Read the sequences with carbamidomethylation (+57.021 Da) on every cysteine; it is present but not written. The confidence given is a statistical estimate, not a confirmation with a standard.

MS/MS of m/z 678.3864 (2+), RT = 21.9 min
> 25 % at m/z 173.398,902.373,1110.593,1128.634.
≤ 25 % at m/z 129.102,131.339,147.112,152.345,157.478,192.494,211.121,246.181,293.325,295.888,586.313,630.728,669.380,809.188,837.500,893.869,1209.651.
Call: ARPVLAQASSEVK
Confidence in the match: 90%
Alternative assignments: none
Formula: C58H102N18O19
Precursor error: +1.0 ppm
Share of listed intensity explained: 43%
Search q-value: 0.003
From protein: Transport permease protein (FEAC_26420, A0A0D8FRM3)
Taxon: Ferrimicrobium acidiphilum
Neutral mass: 1354.758 Da
Ions assigned: 1110.593 is b11, 1128.634 is y11, 1209.651 is b12, 246.181 is y2, 147.112 is y1, 211.121 is b2-NH3, 669.380 is p-H2O²⁺, 129.102 is y1-H2O

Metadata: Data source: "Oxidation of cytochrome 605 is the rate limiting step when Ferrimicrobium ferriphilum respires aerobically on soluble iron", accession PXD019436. Derived from Ferrimicrobium acidiphilum DSM 19497. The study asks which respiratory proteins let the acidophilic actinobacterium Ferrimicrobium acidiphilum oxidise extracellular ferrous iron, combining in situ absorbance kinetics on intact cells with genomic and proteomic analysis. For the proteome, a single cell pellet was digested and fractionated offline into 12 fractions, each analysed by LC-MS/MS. Experimental condition: run type: fraction series; strain: DSM 19497; material: cells; fraction: basic reverse phase fraction 05. Peptides were generated by digestion with trypsin. Instrument: Orbitrap Fusion (fragmentation by HCD).